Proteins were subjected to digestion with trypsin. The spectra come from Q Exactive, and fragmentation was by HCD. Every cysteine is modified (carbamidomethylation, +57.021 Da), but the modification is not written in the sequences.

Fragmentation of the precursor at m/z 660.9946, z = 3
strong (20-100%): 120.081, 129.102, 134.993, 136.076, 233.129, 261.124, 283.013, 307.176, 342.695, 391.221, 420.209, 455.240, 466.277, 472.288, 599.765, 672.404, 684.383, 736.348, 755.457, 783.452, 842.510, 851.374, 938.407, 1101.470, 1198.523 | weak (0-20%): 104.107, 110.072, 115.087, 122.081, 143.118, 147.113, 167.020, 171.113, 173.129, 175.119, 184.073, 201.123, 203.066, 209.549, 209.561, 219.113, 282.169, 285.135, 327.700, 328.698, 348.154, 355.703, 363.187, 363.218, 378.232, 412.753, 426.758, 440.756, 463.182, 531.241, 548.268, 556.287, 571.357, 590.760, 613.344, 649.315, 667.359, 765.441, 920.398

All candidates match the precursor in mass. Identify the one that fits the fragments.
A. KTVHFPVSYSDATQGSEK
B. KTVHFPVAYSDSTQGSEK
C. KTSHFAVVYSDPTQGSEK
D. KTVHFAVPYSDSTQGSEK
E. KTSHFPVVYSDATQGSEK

D, peptide KTVHFAVPYSDSTQGSEK.

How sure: 99%
Interpreted peaks:
- H immonium, 110.072
- F immonium, 120.081
- y1-H2O, 129.102
- Y immonium, 136.076
- internal AV-CO, 143.118
- y1, 147.113
- internal AV, 171.113
- internal TV-CO, 173.129
- internal TV, 201.123
- internal SD, 203.066
- internal FA, 219.113
- internal PY-CO, 233.129
- internal PY, 261.124
- internal HF, 285.135
- b5^2, 307.176
- b6^2, 342.695
- internal PYS, 348.154
- y3, 363.187
- y4, 420.209
- b8^2, 440.756
- internal VHFA, 455.240
- internal PYSD, 463.182
- b4, 466.277
- y5-NH3, 531.241
- y5, 548.268
- y11-H2O^2, 590.760
- y11^2, 599.765
- b5, 613.344
- y6, 649.315
- b6-NH3, 667.359
- b6, 684.383
- y7, 736.348
- a7, 755.457
- b7-H2O, 765.441
- b7, 783.452
- y8, 851.374
- y9-H2O, 920.398
- y9, 938.407
- y10, 1101.470
- y11, 1198.523